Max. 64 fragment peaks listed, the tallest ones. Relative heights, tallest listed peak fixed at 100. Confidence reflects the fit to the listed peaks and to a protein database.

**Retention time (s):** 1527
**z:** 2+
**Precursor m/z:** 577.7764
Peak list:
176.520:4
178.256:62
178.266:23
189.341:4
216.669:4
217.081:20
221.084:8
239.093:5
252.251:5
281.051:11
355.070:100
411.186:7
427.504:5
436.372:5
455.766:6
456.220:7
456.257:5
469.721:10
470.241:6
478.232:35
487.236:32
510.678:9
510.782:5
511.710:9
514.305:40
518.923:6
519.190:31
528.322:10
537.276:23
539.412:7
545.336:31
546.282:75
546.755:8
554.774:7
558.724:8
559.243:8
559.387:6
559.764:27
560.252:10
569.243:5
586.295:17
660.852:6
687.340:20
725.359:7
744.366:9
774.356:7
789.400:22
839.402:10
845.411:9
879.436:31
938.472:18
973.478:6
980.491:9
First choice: SEVNRTGTQY, probability 99%
Molecular formula: C47H75N15O19
Calculated monoisotopic mass: 1153.5364 Da
Matched intensity: 22%
Cleavages seen: 8 of 9
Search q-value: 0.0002
Protein: Serpin B8 (SERPINB8, P50452)
Organism: Homo sapiens
Precursor neutral mass: 1153.538 Da
Residues the ladder does not order: S1-E2
Peak assignments: 217.081 -> b2 | 411.186 -> y3 | 478.232 -> b9-H2O^2+ | 487.236 -> b9^2+ | 586.295 -> b5 | 687.340 -> b6 | 725.359 -> y6 | 744.366 -> b7 | 839.402 -> y7 | 845.411 -> b8 | 938.472 -> y8 | 973.478 -> b9

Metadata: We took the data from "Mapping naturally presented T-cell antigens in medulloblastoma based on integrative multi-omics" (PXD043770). Taxon: Homo sapiens. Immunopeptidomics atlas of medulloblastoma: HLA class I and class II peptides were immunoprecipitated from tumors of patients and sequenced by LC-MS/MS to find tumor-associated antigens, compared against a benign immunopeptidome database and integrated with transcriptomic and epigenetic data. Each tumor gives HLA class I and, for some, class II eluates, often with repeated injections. Conditions of this sample: material: brain tumor tissue; clinical group: medulloblastoma; extract: HLA class I immunoprecipitation (W6/32). Was there a digestion step? No, the peptides were measured without protease treatment. Fragmentation: CID; instrument: Orbitrap Fusion Lumos.